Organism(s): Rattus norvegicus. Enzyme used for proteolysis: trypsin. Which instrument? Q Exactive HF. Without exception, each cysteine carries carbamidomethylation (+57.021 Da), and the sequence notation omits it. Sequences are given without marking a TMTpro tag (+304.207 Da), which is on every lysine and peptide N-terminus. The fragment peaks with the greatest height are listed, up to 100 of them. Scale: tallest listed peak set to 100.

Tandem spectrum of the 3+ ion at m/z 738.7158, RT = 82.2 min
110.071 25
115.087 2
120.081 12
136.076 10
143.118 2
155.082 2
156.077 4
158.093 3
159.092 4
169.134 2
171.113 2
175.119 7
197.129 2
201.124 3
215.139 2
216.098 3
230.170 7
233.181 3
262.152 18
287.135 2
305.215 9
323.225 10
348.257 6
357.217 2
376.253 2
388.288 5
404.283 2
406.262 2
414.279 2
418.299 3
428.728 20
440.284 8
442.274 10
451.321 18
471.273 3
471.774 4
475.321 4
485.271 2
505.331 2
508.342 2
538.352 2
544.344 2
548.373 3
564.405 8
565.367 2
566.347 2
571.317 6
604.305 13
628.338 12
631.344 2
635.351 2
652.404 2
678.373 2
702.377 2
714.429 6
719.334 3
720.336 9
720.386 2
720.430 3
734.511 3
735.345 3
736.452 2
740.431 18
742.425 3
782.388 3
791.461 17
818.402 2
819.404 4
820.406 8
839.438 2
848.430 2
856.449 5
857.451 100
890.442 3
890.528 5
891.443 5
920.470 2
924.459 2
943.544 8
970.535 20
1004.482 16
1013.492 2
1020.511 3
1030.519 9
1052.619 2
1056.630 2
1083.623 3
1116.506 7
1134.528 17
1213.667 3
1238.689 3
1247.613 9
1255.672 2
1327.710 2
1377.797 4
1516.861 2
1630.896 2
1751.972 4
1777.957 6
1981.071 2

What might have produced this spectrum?
HEGLDIIENAVDNLDSR, high

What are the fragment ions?
imm H 110.071
b5++ 428.728
y2 262.152
y5 604.305
b3 628.338
b1 442.274
tag ion 305.215
y1 175.119
b2 571.317
b5 856.449
y1-NH3 158.093
y6 719.334
b16++ 1020.511
y7 818.402
b6++ 485.271
a1 414.279

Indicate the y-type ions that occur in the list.
y1, y2, y5, y6 and y7.